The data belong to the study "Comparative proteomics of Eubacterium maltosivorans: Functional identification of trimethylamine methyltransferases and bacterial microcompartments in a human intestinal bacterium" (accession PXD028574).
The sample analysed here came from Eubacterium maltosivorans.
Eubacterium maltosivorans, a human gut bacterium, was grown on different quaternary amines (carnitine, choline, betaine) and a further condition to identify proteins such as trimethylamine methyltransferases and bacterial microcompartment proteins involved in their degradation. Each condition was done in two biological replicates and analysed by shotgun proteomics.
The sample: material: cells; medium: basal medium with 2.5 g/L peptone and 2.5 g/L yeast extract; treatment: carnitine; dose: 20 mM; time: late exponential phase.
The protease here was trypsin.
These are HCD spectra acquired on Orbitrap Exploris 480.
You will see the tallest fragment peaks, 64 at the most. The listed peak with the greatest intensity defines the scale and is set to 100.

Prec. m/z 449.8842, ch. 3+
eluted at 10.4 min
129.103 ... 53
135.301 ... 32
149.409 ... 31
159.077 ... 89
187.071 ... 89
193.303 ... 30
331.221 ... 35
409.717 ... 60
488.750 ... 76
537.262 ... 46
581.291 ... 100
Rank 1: DAANSAPAFGDRR, probable, 90%
Precursor mass error: -1.4 ppm
Protein match: Delta-aminolevulinic acid dehydratase (CPZ25_016795, A0A4P9CDF0)
Observed mass: 1346.631 Da
Residues the ladder does not order: D1-A2, A3-N4, S5-A6, P7-D11
Labelled peaks: {"a2": 159.077, "b2": 187.071, "y2": 331.221, "y7^2": 409.717, "y9^2": 488.750, "y10-17^2": 537.262, "y11^2": 581.291}